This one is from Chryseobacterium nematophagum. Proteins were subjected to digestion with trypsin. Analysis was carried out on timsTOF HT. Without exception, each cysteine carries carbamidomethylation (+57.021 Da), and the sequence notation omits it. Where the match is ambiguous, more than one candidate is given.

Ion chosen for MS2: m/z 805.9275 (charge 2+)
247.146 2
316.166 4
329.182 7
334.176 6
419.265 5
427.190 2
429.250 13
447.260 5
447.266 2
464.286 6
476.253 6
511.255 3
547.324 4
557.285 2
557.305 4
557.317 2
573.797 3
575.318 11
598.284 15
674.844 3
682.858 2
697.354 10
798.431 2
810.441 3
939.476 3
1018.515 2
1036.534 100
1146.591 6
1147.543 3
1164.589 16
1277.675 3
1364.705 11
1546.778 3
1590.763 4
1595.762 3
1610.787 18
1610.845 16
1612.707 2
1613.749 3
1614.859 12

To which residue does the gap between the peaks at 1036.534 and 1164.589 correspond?
Delta = 128.055; match: glutamine (Q) (residue mass 128.059).

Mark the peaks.
  511.255 y4
  598.284 y5
  697.354 y6
  810.441 y7
  939.476 y8
  1036.534 y9
  1164.589 y10
  1277.675 y11
  1364.705 y12
  682.858 y12^2
  247.146 b2
  334.176 b3
  447.260 b4
  575.318 b5
  1018.515 y9-H2O
  1146.591 y10-H2O
  573.797 y10-H2O^2
  316.166 b3-H2O
  429.250 b4-H2O
  557.305 b5-H2O
  419.265 a4
  547.324 a5
  1610.845 parent
  329.182 internal SLQ

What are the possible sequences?
FVSLQPEIVSYNSK (0.99)

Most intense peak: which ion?
That peak, m/z 1036.534, is y9: the last 9 residues (PEIVSYNSK), charge 1+.

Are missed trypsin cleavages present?
Zero.